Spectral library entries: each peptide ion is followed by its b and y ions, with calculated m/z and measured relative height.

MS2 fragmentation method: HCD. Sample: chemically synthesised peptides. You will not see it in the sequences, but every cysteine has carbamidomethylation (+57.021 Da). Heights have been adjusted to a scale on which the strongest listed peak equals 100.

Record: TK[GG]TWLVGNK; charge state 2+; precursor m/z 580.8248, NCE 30
    147.11, 14 = y1
    261.16, 10 = y2
    318.18, 50 = y3
    344.19, 28 = b2
    417.25, 31 = y4
    445.24, 14 = b3
    530.33, 22 = y5
    631.32, 5 = b4
    716.41, 32 = y6
    744.40, 10 = b5
    817.46, 100 = y7
    843.47, 11 = b6
    900.49, 2 = b7
    1014.54, 2 = b8
    1059.59, 3 = y8

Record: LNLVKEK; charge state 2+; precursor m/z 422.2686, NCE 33
    147.11, 33 = y1
    228.13, 100 = b2
    276.16, 34 = y2
    308.71, 3 = y5++
    341.22, 12 = b3
    365.73, 5 = y6++
    404.25, 68 = y3
    440.29, 1 = b4
    503.32, 61 = y4
    568.38, 2 = b5
    616.40, 71 = y5
    697.42, 4 = b6
    730.45, 72 = y6

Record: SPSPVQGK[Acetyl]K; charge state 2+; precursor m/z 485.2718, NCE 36
    147.11, 16 = y1
    185.09, 90 = b2
    272.12, 22 = b3
    301.19, 3 = y5++
    317.22, 16 = y2
    349.71, 51 = y6++
    369.18, 2 = b4
    374.24, 47 = y3
    393.23, 9 = y7++
    412.22, 7 = b8++
    441.76, 12 = y8++
    468.25, 2 = b5
    502.30, 47 = y4
    601.37, 32 = y5
    698.42, 100 = y6
    785.45, 54 = y7
    882.50, 2 = y8

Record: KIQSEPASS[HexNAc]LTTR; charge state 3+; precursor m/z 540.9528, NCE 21
    276.17, 7 = y2
    342.19, 8 = b6++
    370.24, 6 = b3
    377.21, 78 = y3
    377.71, 6 = b7++
    421.22, 4 = b8++
    490.30, 38 = y4
    586.32, 80 = b5
    683.37, 9 = b6
    754.41, 100 = b7
    841.44, 39 = b8

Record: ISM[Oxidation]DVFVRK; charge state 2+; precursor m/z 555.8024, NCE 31
    147.11, 20 = y1
    201.12, 23 = b2
    303.21, 13 = y2
    402.28, 6 = y3
    455.74, 41 = y7++
    463.19, 13 = b4
    499.26, 100 = y8++
    549.35, 50 = y4
    562.25, 4 = b5
    648.42, 33 = y5
    709.32, 5 = b6
    763.45, 56 = y6
    910.48, 22 = y7
    997.51, 42 = y8

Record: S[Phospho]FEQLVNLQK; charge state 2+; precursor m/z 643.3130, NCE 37
    147.11, 64 = y1
    275.17, 49 = y2
    315.07, 14 = b2
    388.26, 50 = y3
    444.12, 18 = b3
    502.30, 100 = y4
    601.37, 88 = y5
    714.45, 65 = y6
    842.51, 48 = y7
    971.55, 21 = y8

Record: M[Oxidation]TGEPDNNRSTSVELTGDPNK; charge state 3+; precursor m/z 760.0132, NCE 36
    147.11, 7 = y1
    249.09, 35 = b2
    261.16, 17 = y2
    306.11, 6 = b3
    358.21, 100 = y3
    435.15, 5 = b4
    473.24, 4 = y4
    530.26, 9 = y5
    631.30, 16 = y6
    744.39, 10 = y7
    759.38, 14 = y14++
    816.40, 10 = y15++
    873.43, 9 = y8
    873.92, 1 = y16++
    922.44, 36 = y17++
    1015.47, 9 = y19++
    1059.53, 3 = y10
    1066.00, 3 = y20++

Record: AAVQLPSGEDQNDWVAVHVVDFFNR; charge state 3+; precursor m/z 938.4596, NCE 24
    143.08, 1 = b2
    242.15, 7 = b3
    370.21, 14 = b4
    483.29, 21 = b5
    583.30, 3 = y4
    698.33, 1 = y5
    797.39, 2 = y6
    896.46, 2 = y7
    923.46, 2 = y15++
    980.97, 2 = y16++
    1033.52, 5 = y8
    1074.00, 3 = y18++
    1117.52, 4 = y19++
    1166.04, 100 = y20++
    1203.63, 3 = y10
    1222.59, 12 = y21++
    1286.61, 2 = y22++
    1488.77, 1 = y12

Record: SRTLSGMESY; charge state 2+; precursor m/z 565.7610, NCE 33
    182.08, 98 = y1
    244.14, 4 = b2
    269.11, 69 = y2
    345.19, 4 = b3
    367.19, 1 = b7++
    398.16, 2 = y3
    431.71, 1 = b8++
    458.27, 9 = b4
    475.22, 2 = b9++
    545.30, 12 = b5
    602.33, 41 = b6
    733.37, 66 = b7
    862.41, 100 = b8
    949.44, 31 = b9

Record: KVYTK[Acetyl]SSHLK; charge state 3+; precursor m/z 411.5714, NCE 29
    147.11, 23 = y1
    199.13, 4 = y3++
    228.17, 9 = b2
    242.65, 2 = y4++
    260.20, 24 = y2
    286.16, 7 = y5++
    371.22, 13 = y6++
    375.21, 2 = b6++
    391.23, 6 = b3
    397.26, 18 = y3
    421.74, 27 = y7++
    484.29, 33 = y4
    487.26, 5 = b8++
    492.28, 21 = b4
    503.27, 39 = y8++
    543.80, 14 = b9++
    552.81, 13 = y9++
    571.32, 100 = y5
    662.39, 2 = b5
    741.43, 39 = y6
    836.45, 1 = b7
    842.47, 47 = y7
    973.51, 1 = b8
    1005.54, 8 = y8

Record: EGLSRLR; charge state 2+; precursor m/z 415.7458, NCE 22
    175.12, 21 = y1
    187.07, 6 = b2
    288.20, 10 = y2
    300.16, 2 = b3
    322.71, 2 = y5++
    351.22, 100 = y6++
    387.19, 2 = b4
    531.34, 4 = y4
    543.29, 5 = b5
    656.37, 14 = b6
    701.44, 2 = y6

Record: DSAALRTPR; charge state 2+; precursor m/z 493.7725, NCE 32
    175.12, 6 = y1
    203.07, 7 = b2
    272.17, 5 = y2
    274.10, 8 = b3
    321.71, 1 = y5++
    345.14, 7 = b4
    357.22, 2 = y6++
    373.22, 6 = y3
    392.74, 3 = y7++
    436.26, 100 = y8++
    614.33, 3 = b6
    715.37, 3 = b7

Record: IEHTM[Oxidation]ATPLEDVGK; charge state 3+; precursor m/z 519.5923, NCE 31
    147.11, 3 = y1
    204.13, 9 = y2
    243.13, 6 = b2
    303.20, 16 = y3
    314.64, 9 = b5++
    350.16, 6 = b6++
    379.21, 38 = y7++
    380.19, 5 = b3
    400.68, 13 = b7++
    418.23, 9 = y4
    449.21, 1 = b8++
    481.24, 5 = b4
    547.27, 21 = y5
    628.28, 13 = b5
    660.36, 18 = y6
    699.31, 21 = b6
    757.41, 100 = y7
    800.36, 8 = b7
    858.46, 3 = y8